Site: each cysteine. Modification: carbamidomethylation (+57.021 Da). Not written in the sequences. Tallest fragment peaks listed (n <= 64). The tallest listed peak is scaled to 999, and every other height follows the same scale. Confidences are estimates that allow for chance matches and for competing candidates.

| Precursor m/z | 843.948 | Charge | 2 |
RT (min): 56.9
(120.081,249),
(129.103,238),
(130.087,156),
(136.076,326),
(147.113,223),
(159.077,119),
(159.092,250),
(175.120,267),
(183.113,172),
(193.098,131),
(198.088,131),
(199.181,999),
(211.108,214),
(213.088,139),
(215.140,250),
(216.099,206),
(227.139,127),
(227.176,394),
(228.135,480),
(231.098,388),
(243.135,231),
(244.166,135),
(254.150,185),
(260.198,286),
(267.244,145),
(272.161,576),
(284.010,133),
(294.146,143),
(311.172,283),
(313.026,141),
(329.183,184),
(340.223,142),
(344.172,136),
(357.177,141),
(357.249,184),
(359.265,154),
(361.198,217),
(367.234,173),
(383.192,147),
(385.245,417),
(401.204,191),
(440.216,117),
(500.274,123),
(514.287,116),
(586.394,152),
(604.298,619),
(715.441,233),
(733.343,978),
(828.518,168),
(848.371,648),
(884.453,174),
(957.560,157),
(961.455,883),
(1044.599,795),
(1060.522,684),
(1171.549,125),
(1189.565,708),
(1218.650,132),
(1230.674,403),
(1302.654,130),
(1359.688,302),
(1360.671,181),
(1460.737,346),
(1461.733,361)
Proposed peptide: LITGIEVIDEGWWR, confident
Formula: C79H119N19O22
Intensity explained: 51%
Backbone bonds with an ion: 10 of 13
Protein's organism: Homo sapiens
Precursor neutral mass: 1685.881 Da
Annotation: 159.077 (int. TG); 159.092 (imm. W); 175.120 (y1); 199.181 (a2); 215.140 (int. IT); 227.176 (b2); 243.135 (int. IE); 254.150 (int. ITG-H2O); 272.161 (int. ITG); 344.172 (y2-NH3); 357.249 (a4); 361.198 (y2); 367.234 (b4-H2O); 385.245 (b4); 401.204 (int. TGIE); 604.298 (y4); 733.343 (y5); 848.371 (y6); 961.455 (y7); 1060.522 (y8); 1171.549 (y9-H2O); 1189.565 (y9); 1302.654 (y10)

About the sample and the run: The analysed material came from Homo sapiens. Which fragmentation method? HCD.